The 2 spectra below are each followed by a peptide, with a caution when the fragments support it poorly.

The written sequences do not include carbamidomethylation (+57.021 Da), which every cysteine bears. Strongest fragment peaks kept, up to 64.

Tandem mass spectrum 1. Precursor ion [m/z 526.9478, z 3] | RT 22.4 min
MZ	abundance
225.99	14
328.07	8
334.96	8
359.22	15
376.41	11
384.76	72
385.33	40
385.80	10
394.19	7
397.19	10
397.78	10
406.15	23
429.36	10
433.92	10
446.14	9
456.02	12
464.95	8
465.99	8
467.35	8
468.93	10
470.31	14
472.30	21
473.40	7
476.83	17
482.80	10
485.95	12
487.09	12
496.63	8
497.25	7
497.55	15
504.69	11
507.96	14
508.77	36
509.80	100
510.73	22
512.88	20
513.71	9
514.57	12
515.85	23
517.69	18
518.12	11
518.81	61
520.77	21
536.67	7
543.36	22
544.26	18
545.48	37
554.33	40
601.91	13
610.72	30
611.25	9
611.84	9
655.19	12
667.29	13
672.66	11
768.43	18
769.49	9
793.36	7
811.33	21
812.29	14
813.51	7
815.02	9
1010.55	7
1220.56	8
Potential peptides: {"IGEELLIDMARYR": "90%"}
Fragment matches:
- b6^2+, 328.07
- b7^2+, 384.76
- y6^2+, 406.15
- b4, 429.36
- b9^2+, 507.96
- b10^2+, 543.36
- b6, 655.19
- b7, 768.43
- b7 iso1, 769.49
- y6-18, 793.36
- y6, 811.33
- y6 iso1, 812.29

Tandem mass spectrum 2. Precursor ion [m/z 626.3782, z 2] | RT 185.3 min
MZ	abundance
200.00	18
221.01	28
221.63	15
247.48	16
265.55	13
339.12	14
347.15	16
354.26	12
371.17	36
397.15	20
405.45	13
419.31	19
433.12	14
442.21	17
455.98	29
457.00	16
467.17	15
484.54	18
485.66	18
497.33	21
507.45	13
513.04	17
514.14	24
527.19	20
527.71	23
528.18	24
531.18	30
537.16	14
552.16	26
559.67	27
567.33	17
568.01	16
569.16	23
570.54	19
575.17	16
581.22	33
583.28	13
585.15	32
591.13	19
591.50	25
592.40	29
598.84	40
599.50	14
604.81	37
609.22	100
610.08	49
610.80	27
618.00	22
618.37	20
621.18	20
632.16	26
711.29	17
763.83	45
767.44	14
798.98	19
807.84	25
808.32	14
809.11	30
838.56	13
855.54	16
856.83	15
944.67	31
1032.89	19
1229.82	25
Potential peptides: {"AIVITSRGGIHK": "35%"}
Fragment matches:
- b7^2+, 371.17
- y3 or b4, 397.15
- b6-18, 567.33
- b6, 585.15
- y11^2+, 591.13
- b9-17 or y8-17, 838.56
- y8 or b9, 855.54

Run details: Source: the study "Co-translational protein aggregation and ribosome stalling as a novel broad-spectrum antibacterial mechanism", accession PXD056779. The biological material was derived from Escherichia coli. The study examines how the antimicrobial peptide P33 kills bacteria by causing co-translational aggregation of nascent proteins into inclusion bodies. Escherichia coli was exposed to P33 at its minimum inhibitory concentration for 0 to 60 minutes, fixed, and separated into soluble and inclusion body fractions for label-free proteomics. Sample conditions: material: cells. Digest: trypsin. MS used: LTQ Orbitrap Elite. Fragment tolerance: 0.5 m/z.